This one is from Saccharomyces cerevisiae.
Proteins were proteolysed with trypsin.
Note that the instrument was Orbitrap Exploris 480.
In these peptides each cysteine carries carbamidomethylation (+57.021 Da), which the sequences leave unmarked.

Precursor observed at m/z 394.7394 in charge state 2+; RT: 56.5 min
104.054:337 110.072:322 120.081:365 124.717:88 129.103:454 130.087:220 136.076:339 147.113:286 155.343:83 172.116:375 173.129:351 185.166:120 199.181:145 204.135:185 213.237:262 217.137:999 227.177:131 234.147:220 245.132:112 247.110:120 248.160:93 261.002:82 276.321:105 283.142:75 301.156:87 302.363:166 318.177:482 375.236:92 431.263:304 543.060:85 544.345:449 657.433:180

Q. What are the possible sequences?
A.
1. MLIINGK, confident

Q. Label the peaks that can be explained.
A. imm(M) = 104.05, y1-H2O = 129.10, y1-NH3 = 130.09, y1 = 147.11, int(LI-CO) = 199.18, y2 = 204.14, a2 = 217.14, int(LI) = 227.18, b2 = 245.13, y3-NH3 = 301.16, y3 = 318.18, y4 = 431.26, y5 = 544.35, y6 = 657.43

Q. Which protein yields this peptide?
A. Protein CWH43 (CWH43, P25618), residues 1 to 7.

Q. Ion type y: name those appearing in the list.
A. y1, y2, y3, y4, y5 and y6.